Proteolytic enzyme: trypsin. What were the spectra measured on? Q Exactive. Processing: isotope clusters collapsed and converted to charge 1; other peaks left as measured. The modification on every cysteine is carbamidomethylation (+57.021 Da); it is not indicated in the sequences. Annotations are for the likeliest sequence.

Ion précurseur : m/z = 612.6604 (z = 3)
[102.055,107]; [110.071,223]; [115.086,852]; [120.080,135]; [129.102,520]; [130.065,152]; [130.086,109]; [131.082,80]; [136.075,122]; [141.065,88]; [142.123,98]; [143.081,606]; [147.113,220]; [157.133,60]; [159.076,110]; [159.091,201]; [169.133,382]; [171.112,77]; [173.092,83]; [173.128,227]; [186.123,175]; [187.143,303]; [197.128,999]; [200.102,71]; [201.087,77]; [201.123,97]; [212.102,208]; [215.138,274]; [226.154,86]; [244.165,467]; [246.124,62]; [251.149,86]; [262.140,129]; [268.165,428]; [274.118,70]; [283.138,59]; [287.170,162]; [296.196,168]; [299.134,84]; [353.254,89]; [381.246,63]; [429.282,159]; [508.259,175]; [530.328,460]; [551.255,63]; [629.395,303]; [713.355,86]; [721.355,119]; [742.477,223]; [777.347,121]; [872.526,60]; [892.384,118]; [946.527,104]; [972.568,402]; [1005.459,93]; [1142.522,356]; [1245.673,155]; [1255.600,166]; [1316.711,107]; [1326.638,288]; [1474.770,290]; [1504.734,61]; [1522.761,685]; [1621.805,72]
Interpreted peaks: 147.11 (y1), 262.14 (y2), 777.35 (y7), 892.38 (y8), 1005.46 (y9), 1142.52 (y10), 1255.60 (y11), 1326.64 (y12), 713.36 (y13^2), 1522.76 (y14), 508.26 (y14^3), 1621.81 (y15), 215.14 (b2), 129.10 (y1-H2O), 130.09 (y1-NH3), 283.14 (y5-H2O^2), 1504.73 (y14-H2O), 197.13 (b2-H2O), 296.20 (b3-H2O), 187.14 (a2), 268.17 (internal PVA), 381.25 (internal PVAI), 110.07 (immonium H), 120.08 (immonium F)
Sequences that fit:
#1 ITVPVAIHLDHGSSFDK - very high
Mods: none
Chemical formula: C83H130N22O25
Explained intensity: 44%
Bonds covered: 11 of 16
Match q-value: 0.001
Observed mass: 1834.959 Da